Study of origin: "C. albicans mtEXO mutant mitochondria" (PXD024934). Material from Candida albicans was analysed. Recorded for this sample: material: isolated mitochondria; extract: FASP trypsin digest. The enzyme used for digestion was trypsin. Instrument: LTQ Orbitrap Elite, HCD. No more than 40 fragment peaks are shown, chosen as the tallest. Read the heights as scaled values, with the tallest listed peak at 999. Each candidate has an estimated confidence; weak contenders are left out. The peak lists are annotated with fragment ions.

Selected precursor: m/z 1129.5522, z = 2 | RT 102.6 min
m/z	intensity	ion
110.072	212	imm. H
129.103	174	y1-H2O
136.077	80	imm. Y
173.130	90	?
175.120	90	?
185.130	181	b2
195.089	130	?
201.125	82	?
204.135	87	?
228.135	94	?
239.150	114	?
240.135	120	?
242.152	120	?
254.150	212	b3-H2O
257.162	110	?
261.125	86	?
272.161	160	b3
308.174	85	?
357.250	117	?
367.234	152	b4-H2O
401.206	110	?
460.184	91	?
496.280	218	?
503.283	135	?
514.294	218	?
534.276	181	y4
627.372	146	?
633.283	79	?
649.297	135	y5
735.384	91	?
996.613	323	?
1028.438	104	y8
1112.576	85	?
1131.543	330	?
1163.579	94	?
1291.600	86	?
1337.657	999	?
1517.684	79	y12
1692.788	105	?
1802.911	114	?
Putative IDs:
1. LASIVQEYNIVESYN(+0.98)HYSK, good
PTMs: deamidation on N15 | Mass error: -0.2 ppm | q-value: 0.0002 | Species: Candida albicans | Measured neutral mass: 2257.090 Da